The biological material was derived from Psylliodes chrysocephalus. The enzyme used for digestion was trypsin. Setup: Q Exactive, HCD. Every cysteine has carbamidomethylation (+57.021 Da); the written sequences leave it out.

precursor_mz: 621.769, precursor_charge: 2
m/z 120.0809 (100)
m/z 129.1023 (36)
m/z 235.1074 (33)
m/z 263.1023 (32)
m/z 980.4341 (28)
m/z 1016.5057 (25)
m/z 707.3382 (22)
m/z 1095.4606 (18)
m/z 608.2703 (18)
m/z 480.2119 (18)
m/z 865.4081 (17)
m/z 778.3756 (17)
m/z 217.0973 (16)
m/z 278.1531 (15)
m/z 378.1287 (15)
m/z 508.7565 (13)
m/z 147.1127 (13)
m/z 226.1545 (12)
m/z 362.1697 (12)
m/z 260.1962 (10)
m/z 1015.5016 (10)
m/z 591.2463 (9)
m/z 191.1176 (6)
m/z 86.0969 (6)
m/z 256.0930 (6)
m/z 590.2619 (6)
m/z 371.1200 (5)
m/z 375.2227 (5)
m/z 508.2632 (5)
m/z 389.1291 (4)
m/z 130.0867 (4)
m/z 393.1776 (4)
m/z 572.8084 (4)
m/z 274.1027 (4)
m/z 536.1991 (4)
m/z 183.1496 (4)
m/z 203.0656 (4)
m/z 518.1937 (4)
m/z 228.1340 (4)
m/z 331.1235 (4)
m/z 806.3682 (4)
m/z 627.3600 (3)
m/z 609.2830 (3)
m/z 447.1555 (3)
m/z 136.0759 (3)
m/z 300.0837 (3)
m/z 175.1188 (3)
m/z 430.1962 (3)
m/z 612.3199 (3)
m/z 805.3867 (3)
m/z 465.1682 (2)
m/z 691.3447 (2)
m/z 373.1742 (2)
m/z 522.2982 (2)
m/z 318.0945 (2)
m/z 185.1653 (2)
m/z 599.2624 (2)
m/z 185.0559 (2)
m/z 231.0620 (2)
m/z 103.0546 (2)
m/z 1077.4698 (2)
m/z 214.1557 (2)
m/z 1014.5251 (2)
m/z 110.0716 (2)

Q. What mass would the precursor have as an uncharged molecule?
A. Using (m/z − 1.00728) × 2, the mass is 1241.523 Da.

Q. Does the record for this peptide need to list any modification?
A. No modifications to list.

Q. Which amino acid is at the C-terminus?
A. Lysine, i.e. K.

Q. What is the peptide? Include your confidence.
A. FDDSAVQSDMK (0.99)

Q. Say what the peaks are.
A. 120.0809: immonium F, 129.1023: y1-H2O, 235.1074: a2, 263.1023: b2, 980.4341: y9, 707.3382: y6, 1095.4606: y10, 608.2703: y5, 480.2119: y4, 865.4081: y8, 778.3756: y7, 278.1531: y2, 378.1287: b3, 147.1127: y1, 591.2463: y5-NH3, 256.0930: internal DSA-H2O, 590.2619: y5-H2O, 389.1291: internal DDSA, 130.0867: y1-NH3, 393.1776: y3, 274.1027: internal DSA, 536.1991: b5, 203.0656: internal DS, 228.1340: internal VQ, 331.1235: internal QSD, 447.1555: b4-H2O, 300.0837: internal DDS-H2O, 430.1962: internal VQSD, 373.1742: internal DSAV, 318.0945: internal DDS, 185.0559: internal DS-H2O, 231.0620: internal DD

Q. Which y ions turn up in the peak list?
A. y1, y2, y3, y4, y5, y6, y7, y8, y9 and y10.

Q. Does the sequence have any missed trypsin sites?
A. The peptide contains none.